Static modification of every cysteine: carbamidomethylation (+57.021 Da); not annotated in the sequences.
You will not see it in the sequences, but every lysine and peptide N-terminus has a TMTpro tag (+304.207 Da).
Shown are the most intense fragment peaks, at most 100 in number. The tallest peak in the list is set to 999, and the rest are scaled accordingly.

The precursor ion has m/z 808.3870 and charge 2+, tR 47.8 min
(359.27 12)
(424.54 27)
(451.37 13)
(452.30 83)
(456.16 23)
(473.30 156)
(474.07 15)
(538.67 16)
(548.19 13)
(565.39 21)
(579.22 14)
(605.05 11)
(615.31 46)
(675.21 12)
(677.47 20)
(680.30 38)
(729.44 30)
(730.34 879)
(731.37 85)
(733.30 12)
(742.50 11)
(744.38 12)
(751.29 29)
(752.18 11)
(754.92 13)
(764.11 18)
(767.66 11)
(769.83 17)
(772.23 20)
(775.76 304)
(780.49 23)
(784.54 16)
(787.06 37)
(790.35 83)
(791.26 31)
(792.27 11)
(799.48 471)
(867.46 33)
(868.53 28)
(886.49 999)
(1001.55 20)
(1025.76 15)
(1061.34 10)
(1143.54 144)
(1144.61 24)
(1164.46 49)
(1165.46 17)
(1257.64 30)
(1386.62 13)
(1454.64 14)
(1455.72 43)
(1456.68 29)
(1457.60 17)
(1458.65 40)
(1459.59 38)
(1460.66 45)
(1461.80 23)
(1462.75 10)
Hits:
#1 FYDPSNDNPSR	0.99
Calculated monoisotopic mass: 1614.7599 Da
Error: -0.3 ppm
Cleavages seen: 5 of 10
Species: Homo sapiens
Order not shown by the fragments: P4-D7, P9-R11
Identified fragments:
y4	473.30
y8	886.49
y10	1164.46
b1	452.30
b2	615.31
b3	730.34
b7	1143.54
b8	1257.64
y4-NH3	456.16
parent-H2O 2+	799.48
b3 iso1	731.37
b7 iso1	1144.61
y10 iso1	1165.46

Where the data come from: Organism: Homo sapiens. Recorded for this sample: material: cultured cells; health: pancreatic ductal adenocarcinoma (KRAS mutant); extract: total peptides (global proteome); multiplexed conditions: SCH772984 1 uM vs vehicle (DMSO), 1 h and 24 h; fraction: 15. Proteins were cut into peptides with trypsin. Instrument used: Orbitrap Fusion Lumos. Fragmentation used: CID. Fragment masses are of low resolution, good to about 0.5 m/z.